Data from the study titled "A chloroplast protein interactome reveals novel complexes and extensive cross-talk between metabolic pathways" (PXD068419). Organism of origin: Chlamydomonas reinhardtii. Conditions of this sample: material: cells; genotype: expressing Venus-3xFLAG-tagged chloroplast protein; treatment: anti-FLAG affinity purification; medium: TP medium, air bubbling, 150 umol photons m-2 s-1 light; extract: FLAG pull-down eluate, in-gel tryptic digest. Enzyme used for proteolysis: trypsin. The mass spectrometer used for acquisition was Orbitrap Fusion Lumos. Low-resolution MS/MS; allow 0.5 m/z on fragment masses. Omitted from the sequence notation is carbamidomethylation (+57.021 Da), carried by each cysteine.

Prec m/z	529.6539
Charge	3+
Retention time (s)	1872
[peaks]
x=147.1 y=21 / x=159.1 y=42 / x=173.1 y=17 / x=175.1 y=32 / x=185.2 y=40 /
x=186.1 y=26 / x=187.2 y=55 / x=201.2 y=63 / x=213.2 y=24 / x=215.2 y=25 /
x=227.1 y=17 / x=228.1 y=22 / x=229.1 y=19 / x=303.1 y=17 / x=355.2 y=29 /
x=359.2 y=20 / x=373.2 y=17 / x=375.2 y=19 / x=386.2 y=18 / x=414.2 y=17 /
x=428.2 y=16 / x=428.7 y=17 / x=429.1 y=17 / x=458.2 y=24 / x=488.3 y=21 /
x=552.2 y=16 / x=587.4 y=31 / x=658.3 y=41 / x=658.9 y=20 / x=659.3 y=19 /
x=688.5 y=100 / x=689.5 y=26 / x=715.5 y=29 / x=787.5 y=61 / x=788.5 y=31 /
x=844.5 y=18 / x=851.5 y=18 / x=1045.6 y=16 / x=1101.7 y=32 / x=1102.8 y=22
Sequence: SAITIGEKVTVLVTR 99%
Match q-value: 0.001; Neutral mass: 1585.940 Da; Residues whose order the peaks leave open: S1-A2, G6-K8, V13-T14
Fragment matches: b2 at 159.1; y1 at 175.1; b4(2+) at 187.2; b4-H2O at 355.2; b4 at 373.2; y3 at 375.2; y8(2+) or a5 at 458.2; y4 at 488.3; y5 at 587.4; y12(2+) at 658.3; y6 at 688.5; y6 M+1 at 689.5; y7 at 787.5; y7 M+1 at 788.5; y10 at 1101.7; y10 M+1 at 1102.8